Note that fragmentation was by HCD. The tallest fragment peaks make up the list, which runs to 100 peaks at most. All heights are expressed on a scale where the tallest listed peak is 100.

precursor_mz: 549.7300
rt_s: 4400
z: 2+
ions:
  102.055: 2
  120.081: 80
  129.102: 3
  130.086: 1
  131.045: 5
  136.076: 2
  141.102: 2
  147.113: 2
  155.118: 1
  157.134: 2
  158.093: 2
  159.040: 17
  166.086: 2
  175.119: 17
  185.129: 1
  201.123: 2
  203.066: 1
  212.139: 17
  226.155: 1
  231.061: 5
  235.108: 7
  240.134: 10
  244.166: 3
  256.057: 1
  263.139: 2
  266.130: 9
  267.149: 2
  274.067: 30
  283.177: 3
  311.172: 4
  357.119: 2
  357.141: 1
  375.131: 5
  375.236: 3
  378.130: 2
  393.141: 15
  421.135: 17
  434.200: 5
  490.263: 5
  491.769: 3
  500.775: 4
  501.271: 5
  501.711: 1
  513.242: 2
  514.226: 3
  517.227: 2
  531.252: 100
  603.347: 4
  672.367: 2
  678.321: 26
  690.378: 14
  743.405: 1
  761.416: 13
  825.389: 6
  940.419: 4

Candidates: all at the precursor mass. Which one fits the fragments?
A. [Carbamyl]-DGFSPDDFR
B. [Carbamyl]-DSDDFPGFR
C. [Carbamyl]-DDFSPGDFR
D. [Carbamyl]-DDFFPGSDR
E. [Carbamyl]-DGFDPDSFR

Answer: D, [Carbamyl]-DDFFPGSDR. Matched b and y ion counts: 3 for A, 3 for B, 7 for C, 10 for D and 3 for E.

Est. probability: 0.99
Marked peaks:
m/z 120.081: immonium F
m/z 131.045: a1+
m/z 158.093: y1-NH3+
m/z 159.040: b1+
m/z 175.119: y1+
m/z 203.066: internal SD
m/z 256.057: b2-H2O+
m/z 266.130: y5++
m/z 274.067: b2+
m/z 357.141: internal PGSD
m/z 393.141: a3+
m/z 421.135: b3+
m/z 434.200: y4+
m/z 513.242: y5-H2O+
m/z 514.226: y5-NH3+
m/z 531.252: y5+
m/z 678.321: y6+
m/z 825.389: y7+
m/z 940.419: y8+